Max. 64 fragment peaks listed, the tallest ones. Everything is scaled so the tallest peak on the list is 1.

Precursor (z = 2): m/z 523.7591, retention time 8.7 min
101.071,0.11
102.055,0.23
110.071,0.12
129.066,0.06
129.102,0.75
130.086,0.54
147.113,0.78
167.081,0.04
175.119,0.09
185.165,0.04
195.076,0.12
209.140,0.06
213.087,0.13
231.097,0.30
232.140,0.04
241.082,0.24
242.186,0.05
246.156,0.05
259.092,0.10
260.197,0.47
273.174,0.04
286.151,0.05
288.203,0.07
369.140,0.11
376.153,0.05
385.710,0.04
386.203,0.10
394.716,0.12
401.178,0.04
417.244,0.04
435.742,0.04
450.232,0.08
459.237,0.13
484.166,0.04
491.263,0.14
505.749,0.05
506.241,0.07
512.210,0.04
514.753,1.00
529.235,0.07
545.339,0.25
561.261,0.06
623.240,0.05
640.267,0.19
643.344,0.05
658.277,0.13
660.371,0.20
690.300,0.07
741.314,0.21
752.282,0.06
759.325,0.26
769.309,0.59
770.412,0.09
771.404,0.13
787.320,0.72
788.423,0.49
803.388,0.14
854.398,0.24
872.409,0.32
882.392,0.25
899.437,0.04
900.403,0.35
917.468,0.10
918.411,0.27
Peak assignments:
imm. Q: 101.071
a1: 102.055
y1-H2O: 129.102
y1-NH3: 130.086
y1: 147.113
a2: 231.097
b2-H2O: 241.082
y2-H2O: 242.186
b2: 259.092
y2: 260.197
y4^2: 273.174
internal RE: 286.151
b3-H2O: 369.140
y6-H2O^2: 385.710
y6-NH3^2: 386.203
y6^2: 394.716
internal DRE: 401.178
y7-H2O^2: 450.232
y7^2: 459.237
b4-H2O: 484.166
prec-H2O^2: 514.753
internal EQDR: 529.235
y4: 545.339
b5-H2O: 640.267
y5-NH3: 643.344
b5: 658.277
y5: 660.371
a6: 759.325
b6-H2O: 769.309
y6-H2O: 770.412
y6-NH3: 771.404
b6: 787.320
y6: 788.423
a7: 872.409
b7-H2O: 882.392
b7: 900.403
y7: 917.468
Call: EEQDREIK (0.99)
Modified residues: none
Formula: C42H71N13O18
Calculated monoisotopic mass: 1045.5040 Da
Intensity explained: 80%
Bond coverage: 7 of 7
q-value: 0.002
Species: Homo sapiens
Neutral mass: 1045.504 Da
Specificity: one end was not made by the enzyme
Residues the ladder does not order: none

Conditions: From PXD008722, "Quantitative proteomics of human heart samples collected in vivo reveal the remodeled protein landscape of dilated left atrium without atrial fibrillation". The sample is from Homo sapiens. Sample details: material: right atrium biopsy; clinical group: mitral valve regurgitation; fraction: 3. Peptides were generated by digestion with trypsin. Recorded with HCD fragmentation (instrument: Q Exactive).